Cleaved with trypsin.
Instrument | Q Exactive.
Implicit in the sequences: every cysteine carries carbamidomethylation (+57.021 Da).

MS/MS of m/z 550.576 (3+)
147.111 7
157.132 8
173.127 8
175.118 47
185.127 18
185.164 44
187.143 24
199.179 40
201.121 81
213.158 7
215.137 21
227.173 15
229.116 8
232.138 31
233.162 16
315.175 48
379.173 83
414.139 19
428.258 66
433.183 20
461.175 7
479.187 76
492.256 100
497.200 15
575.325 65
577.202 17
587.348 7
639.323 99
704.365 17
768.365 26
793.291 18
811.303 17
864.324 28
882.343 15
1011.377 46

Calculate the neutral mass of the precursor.
1648.706 Da, from (m/z − 1.00728) × 3.

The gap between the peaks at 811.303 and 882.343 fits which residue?
Difference 71.040, in line with alanine (A) (residue mass 71.037).

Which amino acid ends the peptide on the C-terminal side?
Arginine (R)

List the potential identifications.
M[Oxidation]EHYFSAEFLM[Oxidation]GR
Reliability: 0.98

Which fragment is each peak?
175.118 (y_1), 232.138 (y_2), 379.173 (y_3), 492.256 (y_4), 639.323 (y_5), 768.365 (y_6), 414.139 (b_3), 577.202 (b_4), 811.303 (b_6), 882.343 (b_7), 1011.377 (b_8), 315.175 (y_3-64), 428.258 (y_4-64), 575.325 (y_5-64), 704.365 (y_6-64), 793.291 (b_6-18), 864.324 (b_7-18)

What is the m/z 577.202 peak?
m/z: 577.202 | Ion: b_4 | Description: the first 4 residues (MEHY), charge 1+